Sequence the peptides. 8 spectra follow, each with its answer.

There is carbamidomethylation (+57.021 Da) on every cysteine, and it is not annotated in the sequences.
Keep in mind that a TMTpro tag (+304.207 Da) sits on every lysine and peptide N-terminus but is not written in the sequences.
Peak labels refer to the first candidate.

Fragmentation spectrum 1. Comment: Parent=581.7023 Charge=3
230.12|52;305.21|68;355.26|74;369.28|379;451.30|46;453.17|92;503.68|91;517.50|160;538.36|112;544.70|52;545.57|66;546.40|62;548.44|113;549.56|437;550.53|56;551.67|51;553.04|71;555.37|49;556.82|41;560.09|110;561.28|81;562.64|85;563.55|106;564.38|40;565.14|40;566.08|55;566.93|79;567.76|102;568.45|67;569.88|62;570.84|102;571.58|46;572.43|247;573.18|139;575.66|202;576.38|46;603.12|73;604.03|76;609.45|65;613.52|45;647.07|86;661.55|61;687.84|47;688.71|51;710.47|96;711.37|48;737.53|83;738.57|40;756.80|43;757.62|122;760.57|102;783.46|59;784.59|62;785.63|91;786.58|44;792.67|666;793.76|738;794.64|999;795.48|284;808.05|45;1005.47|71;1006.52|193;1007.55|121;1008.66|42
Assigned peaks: b1++ 369.28, y1 451.30, b3++ 453.17, y7++ 503.68, b4++ 517.50, y2 538.36, b5++ 567.76, precursor-H2O+++ 575.66, y3 609.45, b7++ 647.07, y4 710.47, y4 M+1 711.37, b1 737.53, b1 M+1 738.57, y7 1006.52, y7 M+1 1007.55
Best hit: KPAQTASK
Confidence in the match: 0.99
Close rivals: n/a
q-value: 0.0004
From protein: Adenomatous polyposis coli protein (APC, P25054)
Protein positions: 1593-1600
Residues whose order the peaks leave open: P2-A3

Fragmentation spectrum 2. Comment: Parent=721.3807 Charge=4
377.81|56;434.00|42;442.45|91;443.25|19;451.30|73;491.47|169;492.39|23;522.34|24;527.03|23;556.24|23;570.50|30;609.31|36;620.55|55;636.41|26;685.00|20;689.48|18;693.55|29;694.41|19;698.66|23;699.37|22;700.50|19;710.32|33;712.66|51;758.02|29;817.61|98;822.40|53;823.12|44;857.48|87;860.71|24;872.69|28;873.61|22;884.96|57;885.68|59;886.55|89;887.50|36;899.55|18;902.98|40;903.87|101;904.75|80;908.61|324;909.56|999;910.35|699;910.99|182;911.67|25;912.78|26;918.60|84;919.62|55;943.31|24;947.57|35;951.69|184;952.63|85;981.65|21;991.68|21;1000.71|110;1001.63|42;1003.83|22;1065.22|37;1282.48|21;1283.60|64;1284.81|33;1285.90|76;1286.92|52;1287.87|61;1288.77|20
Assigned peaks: y4++ 442.45, y1 451.30, b3++ 491.47, b8++ 758.02, b9++ 822.40, y11++ 872.69, b10++ 886.55, y13++ 951.69, b3 981.65, b12++ 1000.71, b13++ 1065.22
Best hit: EKDASSCQEQLDEFRK
Confidence in the match: 0.99
Close rivals: n/a
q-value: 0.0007
From protein: Microtubule-actin cross-linking factor 1, isoforms 1/2/3/4/5 (MACF1, Q9UPN3)
Protein positions: 4319-4334
Residues whose order the peaks leave open: E1-D3, A4-S5, S6-Q8, L11-D12, F14-R15

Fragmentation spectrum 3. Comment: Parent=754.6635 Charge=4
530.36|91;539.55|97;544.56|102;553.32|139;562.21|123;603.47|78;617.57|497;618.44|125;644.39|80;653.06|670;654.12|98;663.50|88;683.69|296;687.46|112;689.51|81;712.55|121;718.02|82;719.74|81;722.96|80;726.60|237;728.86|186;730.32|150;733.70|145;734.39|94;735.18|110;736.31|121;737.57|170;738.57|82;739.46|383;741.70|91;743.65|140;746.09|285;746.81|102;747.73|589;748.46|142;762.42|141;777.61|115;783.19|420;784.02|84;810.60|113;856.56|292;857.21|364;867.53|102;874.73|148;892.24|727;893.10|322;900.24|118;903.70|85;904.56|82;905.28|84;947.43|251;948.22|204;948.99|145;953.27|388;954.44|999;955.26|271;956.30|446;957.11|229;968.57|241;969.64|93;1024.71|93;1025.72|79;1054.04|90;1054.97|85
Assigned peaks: b9++ or y9++ 617.57, b10++ 653.06, b4 663.50, y7 687.46, b11++ 726.60, y11++ 747.73, y12++ 783.19, b13++ or b5 810.60, y13++ 856.56, b6 867.53, y14++ or b14++ 892.24, y15++ 956.30, b7 968.57, b7 M+1 969.64, y16++ 1024.71
Best hit: TASVFGTHQAFAPYNKPSLSGAR
Confidence in the match: 0.99
Close rivals: n/a
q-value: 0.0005
From protein: Probable E3 ubiquitin-protein ligase DTX2 (DTX2, Q86UW9)
Protein positions: 234-256
Residues whose order the peaks leave open: T1-V4, F5-G6, Q9-A10, P13-K16, P17-R23

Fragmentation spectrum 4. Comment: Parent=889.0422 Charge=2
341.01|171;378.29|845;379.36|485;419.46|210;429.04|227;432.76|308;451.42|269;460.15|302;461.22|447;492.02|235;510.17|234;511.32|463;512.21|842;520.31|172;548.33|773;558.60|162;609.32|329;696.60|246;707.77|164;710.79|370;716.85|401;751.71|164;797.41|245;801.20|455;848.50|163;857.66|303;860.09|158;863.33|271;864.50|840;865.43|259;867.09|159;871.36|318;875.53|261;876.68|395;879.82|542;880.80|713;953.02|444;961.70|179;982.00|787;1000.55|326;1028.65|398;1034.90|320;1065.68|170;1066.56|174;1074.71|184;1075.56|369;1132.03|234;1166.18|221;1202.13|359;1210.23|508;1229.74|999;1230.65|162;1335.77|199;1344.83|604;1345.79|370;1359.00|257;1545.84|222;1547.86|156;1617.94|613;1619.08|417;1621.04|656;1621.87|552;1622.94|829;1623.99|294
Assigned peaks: b1 419.46, y1 451.42, b2 520.31, y2 548.33, b4 797.41, precursor-H2O++ 879.82, b5 1229.74, b5 M+1 1230.65, y6 1359.00
Best hit: NTYNKPK
Confidence in the match: 0.90
Close rivals: n/a
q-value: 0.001
From protein: Inner nuclear membrane protein Man1 (LEMD3, Q9Y2U8)
Protein positions: 439-445
Residues whose order the peaks leave open: Y3-N4

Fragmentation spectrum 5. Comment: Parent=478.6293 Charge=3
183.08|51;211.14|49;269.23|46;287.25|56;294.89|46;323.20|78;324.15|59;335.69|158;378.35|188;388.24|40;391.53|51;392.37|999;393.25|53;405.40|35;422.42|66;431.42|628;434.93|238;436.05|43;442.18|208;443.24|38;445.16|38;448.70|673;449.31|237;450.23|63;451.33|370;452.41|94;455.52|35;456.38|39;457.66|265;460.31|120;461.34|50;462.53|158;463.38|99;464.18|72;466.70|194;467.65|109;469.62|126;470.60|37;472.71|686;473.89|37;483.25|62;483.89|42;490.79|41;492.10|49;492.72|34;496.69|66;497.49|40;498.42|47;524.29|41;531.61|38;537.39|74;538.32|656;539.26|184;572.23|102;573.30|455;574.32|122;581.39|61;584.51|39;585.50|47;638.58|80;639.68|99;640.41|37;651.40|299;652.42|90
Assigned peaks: b3++ 335.69, b4++ 392.37, y5++ 431.42, b1 442.18, b1 M+1 443.24, b5++ 448.70, y1 451.33, y1 M+1 452.41, precursor-H2O+++ 472.71, y2 538.32, y2 M+1 539.26, b2 573.30, b2 M+1 574.32, y3 651.40, y3 M+1 652.42
Best hit: HMPLLSK
Confidence in the match: 0.99
Close rivals: n/a
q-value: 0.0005
From protein: Lysine-specific demethylase 2B (KDM2B, Q8NHM5)
Protein positions: 1236-1242
Residues whose order the peaks leave open: none

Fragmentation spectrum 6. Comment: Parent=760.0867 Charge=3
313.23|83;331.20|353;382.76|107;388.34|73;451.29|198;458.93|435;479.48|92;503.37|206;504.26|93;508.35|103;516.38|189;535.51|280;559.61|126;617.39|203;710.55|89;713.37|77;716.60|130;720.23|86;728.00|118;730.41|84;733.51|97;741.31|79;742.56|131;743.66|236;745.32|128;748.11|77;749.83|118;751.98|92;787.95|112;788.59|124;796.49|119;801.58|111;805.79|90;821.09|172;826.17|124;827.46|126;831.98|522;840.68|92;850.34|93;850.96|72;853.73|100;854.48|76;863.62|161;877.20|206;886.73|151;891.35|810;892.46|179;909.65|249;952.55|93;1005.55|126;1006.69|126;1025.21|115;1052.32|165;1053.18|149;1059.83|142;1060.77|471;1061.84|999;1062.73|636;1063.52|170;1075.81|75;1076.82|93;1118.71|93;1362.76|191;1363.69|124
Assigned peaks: y2-H2O 313.23, y2 331.20, y9++ 458.93, y10++ 516.38, b4 617.39, b11-H2O++ 716.60, y7-NH3 741.31, b12-H2O++ 751.98, b13++ 796.49, b7 1005.55, b8 1118.71, b10 1362.76, b10 M+1 1363.69
Best hit: AGALFQLLEDSAAAVADRR
Confidence in the match: 0.90
Close rivals: n/a
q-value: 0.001
From protein: Tubulin polyglutamylase complex subunit 1 (TPGS1, Q6ZTW0)
Protein positions: 198-216
Residues whose order the peaks leave open: A1-L4, F5-L7, S11-A13, A14-D17

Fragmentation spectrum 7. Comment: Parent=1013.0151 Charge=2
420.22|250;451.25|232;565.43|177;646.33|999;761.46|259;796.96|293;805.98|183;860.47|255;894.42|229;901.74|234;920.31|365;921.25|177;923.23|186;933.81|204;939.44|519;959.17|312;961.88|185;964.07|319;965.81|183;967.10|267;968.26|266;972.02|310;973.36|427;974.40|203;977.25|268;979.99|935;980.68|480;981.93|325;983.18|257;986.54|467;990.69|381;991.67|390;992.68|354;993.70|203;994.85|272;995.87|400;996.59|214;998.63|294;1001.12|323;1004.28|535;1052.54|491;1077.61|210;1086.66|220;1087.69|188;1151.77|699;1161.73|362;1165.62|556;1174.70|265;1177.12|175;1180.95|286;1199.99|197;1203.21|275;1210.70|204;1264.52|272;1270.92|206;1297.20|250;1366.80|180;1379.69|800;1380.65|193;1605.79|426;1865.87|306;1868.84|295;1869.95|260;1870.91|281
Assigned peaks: b1 420.22, y5 646.33, y6 761.46, y7 860.47, b5 939.44, y8 973.36, y8 M+1 974.40, precursor-H2O++ 1004.28, b6 1052.54, y9 1086.66, y9 M+1 1087.69, b7 1165.62, b8 1264.52, b9 1379.69, b9 M+1 1380.65, y13 1605.79
Best hit: DECTELIVDLTQER
Confidence in the match: 0.90
Close rivals: n/a
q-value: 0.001
From protein: Protein Daple (CCDC88C, Q9P219)
Protein positions: 204-217
Residues whose order the peaks leave open: E2-E5, L10-R14

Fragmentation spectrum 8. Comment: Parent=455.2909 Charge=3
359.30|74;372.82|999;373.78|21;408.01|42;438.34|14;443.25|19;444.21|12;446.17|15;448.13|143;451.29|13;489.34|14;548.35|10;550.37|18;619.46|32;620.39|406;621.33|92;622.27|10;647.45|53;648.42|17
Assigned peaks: b4++ 359.30, y4++ 372.82, b5++ 408.01, b6-H2O++ 448.13, b3 620.39, b3 M+1 621.33, y3 647.45, y3 M+1 648.42
Best hit: ALMPPVK
Confidence in the match: 0.99
Close rivals: n/a
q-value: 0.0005
From protein: Rho GTPase-activating protein 12 (ARHGAP12, Q8IWW6)
Protein positions: 76-82
Residues whose order the peaks leave open: A1-M3, V6-K7

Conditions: The sample was taken from Homo sapiens. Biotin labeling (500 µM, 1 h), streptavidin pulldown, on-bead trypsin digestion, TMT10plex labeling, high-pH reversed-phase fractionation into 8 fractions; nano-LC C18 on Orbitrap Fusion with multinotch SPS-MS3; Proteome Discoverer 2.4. Conditions of this sample: strain: HEK293A; material: cells; extract: streptavidin pulldown of biotinylated proteins; multiplexed conditions: Galphaq(Q209L)-TurboID, Galphaq(wild type)-TurboID, TurboID-CaaX control. Digested with trypsin. The spectra come from Orbitrap Fusion, and fragmentation was by CID. Fragment tolerance: 0.5 m/z.